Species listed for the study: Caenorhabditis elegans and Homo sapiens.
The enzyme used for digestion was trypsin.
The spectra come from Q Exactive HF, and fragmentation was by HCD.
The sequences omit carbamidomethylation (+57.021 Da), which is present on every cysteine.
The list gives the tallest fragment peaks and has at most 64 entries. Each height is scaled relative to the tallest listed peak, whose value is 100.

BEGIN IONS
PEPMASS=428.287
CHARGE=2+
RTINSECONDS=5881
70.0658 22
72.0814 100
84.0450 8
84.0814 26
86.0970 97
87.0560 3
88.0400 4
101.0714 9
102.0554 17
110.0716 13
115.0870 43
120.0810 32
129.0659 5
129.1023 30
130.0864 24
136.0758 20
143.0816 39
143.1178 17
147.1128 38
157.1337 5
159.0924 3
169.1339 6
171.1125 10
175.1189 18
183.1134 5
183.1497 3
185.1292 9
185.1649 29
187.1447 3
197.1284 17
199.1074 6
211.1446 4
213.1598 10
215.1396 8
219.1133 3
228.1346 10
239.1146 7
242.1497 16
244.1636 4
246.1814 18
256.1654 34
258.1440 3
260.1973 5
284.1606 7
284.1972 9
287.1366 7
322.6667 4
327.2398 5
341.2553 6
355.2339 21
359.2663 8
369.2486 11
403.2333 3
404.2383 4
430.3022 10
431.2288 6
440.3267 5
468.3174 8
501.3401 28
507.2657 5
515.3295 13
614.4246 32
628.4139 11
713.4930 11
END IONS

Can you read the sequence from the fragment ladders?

The precursor ion at m/z 428.287 carries charge 2+, so its neutral mass is 854.559 Da.

Reading the y ions from the C-terminus, with water plus a proton (19.018) as the start:
y1 147.1128: +128.0950 = K
y2 246.1814: +99.0686 = V
y3 359.2663: +113.0849 = L/I
y4 430.3022: +71.0359 = A
y5 501.3401: +71.0379 = A
y6 614.4246: +113.0845 = L/I
y7 713.4930: +99.0684 = V
Between the last y ion and the whole peptide (MH+): 142.07 = possibly A + A

b ions read from the N-terminal end; the starting point is a proton (1.007):
b2 143.0816: +142.0743 = possibly A + A
b3 242.1497: +99.0681 = V
b4 355.2339: +113.0842 = L/I

That gives [142.0743 Da]VLAALVK; these steps do not settle the rest. Read L as L or I.

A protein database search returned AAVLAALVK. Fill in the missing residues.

142.0743 Da is AA, whose residues add up to 142.074.
The peptide's calculated mass is 854.559 Da.

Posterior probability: 0.99
Peaks accounted for: 72.0814 [imm. V] | 86.0970 [imm. L/I] | 115.0870 [a2] | 143.0816 [b2] | 147.1128 [y1] | 256.1654 [int LAA] | 614.4246 [y6] | 129.1023 [y1-H2O] | 185.1649 [int VL-CO] | 501.3401 [y5] | 84.0814 [imm. K-NH3] | 130.0864 [y1-NH3] | 355.2339 [b4] | 246.1814 [y2] | 143.1178 [int AV-CO] | 242.1497 [b3] | 713.4930 [y7] | 369.2486 [int LAAL] | 213.1598 [int VL] | 430.3022 [y4] | 171.1125 [int AV] | 284.1972 [int AVL] | 185.1292 [int LA] | 359.2663 [y3] | 341.2553 [y3-H2O] | 157.1337 [int LA-CO] | 327.2398 [a4]